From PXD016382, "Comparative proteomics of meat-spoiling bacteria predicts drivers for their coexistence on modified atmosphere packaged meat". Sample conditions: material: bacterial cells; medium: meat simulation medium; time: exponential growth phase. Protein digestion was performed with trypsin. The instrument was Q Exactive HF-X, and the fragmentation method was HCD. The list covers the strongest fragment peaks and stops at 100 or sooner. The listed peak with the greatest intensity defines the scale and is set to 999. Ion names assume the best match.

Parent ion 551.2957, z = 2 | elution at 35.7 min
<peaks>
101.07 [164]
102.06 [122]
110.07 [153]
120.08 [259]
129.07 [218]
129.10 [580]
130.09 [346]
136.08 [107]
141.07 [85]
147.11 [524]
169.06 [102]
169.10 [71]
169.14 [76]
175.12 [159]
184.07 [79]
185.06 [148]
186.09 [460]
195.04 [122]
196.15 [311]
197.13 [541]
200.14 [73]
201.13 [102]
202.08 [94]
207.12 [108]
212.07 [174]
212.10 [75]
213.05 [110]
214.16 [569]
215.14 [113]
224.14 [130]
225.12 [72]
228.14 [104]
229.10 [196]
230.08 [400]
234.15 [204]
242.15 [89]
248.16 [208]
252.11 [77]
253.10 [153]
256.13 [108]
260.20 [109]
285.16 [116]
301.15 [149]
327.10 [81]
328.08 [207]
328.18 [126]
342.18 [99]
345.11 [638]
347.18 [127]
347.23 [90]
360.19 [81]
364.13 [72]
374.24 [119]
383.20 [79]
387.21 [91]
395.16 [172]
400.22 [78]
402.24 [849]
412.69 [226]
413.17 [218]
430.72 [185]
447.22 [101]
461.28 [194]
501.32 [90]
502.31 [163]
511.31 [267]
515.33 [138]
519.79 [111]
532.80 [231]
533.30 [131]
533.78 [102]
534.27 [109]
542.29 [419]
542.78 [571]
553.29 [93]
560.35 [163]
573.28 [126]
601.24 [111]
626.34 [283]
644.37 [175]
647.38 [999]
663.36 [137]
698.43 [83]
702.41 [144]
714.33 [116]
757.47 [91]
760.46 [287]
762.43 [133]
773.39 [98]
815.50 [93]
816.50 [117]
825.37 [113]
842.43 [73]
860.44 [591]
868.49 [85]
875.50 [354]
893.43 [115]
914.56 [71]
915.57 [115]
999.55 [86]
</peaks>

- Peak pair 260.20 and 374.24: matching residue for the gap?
  A residue mass of 114.04, that of asparagine (N), matches the observed gap of 114.04.

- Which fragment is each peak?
  147.11 y1, 260.20 y2, 374.24 y3, 511.31 y4, 626.34 y5, 387.21 y6^2, 860.44 y7, 430.72 y7^2, 242.15 b2, 129.10 y1-H2O, 130.09 y1-NH3, 842.43 y7-H2O, 224.14 b2-H2O, 225.12 b2-NH3, 573.28 b5-H2O, 825.37 b7-NH3, 412.69 b7-H2O^2, 101.07 a1, 214.16 a2, 542.29 parent-H2O^2, 542.78 parent-NH3^2, 110.07 imm(H), 120.08 imm(F)

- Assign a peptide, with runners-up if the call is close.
  QISFDHNLK - 99%